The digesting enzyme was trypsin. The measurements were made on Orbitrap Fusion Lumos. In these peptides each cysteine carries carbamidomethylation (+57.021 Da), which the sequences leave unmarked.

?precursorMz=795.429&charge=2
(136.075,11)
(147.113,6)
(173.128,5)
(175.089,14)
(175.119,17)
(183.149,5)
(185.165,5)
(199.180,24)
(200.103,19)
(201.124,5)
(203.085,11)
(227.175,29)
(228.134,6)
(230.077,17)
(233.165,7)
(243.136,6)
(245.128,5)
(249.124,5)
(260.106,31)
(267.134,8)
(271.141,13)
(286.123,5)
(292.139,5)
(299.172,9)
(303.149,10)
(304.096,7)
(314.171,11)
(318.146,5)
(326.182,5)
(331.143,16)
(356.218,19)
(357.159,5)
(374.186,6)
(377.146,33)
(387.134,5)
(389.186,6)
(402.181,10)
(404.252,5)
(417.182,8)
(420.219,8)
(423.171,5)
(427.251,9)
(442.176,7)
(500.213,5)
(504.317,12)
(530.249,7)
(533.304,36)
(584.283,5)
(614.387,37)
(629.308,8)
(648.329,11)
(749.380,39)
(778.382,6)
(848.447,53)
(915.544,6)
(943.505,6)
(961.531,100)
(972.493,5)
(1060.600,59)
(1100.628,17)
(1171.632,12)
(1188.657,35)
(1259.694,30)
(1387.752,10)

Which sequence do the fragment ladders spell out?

The precursor m/z of 795.429 at charge 2+ translates to a neutral mass of 1588.843 Da.

y ions read from the C-terminal end; the starting point is water plus a proton (19.018):
y1 175.119: +156.101 = R
y? 420.219: +245.100 = perhaps M + N (order unknown)
y? 533.304: +113.085 = L/I
y? 648.329: +115.025 = D
y? 749.380: +101.051 = T
y? 848.447: +99.067 = V
y? 961.531: +113.084 = L/I
y? 1060.600: +99.069 = V
y? 1188.657: +128.057 = Q
y? 1259.694: +71.037 = A
y? 1387.752: +128.058 = perhaps Q, or A + G (order unknown)
Delta mass, final y ion to intact peptide (MH+): 202.10 = maybe T + T

b-ion series, N-terminus onward, starting at 1.007 (a proton):
b2 203.085: +202.078 = perhaps A + M, or D + S, or T + T (order unknown)
b3 260.106: +57.021 = G
b4 331.143: +71.037 = A
b5 402.181: +71.038 = A
b7 629.308: +227.127 = perhaps A + R, or L/I + N, or Q + V (order unknown)

These steps get as far as <gap 202.078>GAAQVLVTDL<gap 245.100>R, leaving the gaps open. Any L could be I.

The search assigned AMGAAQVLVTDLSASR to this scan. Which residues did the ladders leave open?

Gap 202.078 -> AM (202.078)
Gap 245.100 -> SAS (245.101)
Peptide mass: 1588.824 Da (calculated).

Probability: 0.90
Matched peaks:
ion	m/z
y1	175.119
y4	420.219
y5	533.304
y6	648.329
y7	749.380
y8	848.447
y9	961.531
y10	1060.600
y11	1188.657
y12	1259.694
y14	1387.752
b2	203.085
b3	260.106
b4	331.143
b5	402.181
b7	629.308
y2-NH3	245.128
y11-NH3	1171.632
a2	175.089
a4	303.149
a5	374.186
internal-VT-CO	173.128
internal-AQ	200.103
internal-VT	201.124
internal-QV	228.134
internal-AAQ	271.141
internal-AQV	299.172